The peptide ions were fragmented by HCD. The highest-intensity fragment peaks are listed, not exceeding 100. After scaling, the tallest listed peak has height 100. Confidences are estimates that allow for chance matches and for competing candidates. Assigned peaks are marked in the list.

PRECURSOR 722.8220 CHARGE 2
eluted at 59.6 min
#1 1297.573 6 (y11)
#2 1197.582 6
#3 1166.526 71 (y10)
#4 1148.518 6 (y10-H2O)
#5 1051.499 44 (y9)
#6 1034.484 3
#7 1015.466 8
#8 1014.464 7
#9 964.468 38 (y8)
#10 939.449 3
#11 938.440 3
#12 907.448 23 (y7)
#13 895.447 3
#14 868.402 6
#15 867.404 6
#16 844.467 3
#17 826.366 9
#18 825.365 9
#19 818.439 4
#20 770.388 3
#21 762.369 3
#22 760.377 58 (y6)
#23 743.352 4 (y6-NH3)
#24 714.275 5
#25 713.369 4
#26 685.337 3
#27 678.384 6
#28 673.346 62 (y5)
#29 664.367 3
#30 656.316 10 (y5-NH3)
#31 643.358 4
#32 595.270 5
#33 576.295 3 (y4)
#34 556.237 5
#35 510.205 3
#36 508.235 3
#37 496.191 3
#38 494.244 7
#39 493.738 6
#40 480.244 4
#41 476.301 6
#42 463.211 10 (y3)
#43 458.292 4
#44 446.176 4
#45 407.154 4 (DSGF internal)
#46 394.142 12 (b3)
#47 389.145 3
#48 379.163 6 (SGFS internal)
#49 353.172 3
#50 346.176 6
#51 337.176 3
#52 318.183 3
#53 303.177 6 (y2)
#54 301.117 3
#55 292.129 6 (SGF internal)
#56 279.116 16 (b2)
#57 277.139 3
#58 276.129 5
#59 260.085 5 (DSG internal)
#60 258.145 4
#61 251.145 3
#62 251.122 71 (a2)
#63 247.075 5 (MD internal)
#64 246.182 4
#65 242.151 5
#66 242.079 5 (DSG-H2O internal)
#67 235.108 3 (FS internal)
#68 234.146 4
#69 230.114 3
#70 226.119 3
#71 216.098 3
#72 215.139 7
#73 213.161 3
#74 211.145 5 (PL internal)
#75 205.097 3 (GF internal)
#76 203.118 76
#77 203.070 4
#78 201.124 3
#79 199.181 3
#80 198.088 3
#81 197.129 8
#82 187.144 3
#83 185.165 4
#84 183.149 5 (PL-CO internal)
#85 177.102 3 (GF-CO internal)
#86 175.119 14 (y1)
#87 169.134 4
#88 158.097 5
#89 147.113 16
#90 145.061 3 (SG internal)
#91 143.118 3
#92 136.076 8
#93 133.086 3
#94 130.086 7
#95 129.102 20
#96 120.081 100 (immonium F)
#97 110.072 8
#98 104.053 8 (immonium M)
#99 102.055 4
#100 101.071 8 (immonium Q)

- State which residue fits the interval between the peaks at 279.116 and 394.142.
  The gap amounts to 115.026; the matching residue is aspartate (D) at residue mass 115.027.

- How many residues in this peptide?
  Peptide length = 12 residues.

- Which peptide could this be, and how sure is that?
  - FMDSGFSPLC[Carbamidomethyl]QR	0.99

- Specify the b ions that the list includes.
  b2 and b3.

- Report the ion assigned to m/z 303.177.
  m/z 303.177, ion y2, the last 2 residues (QR), charge 1+.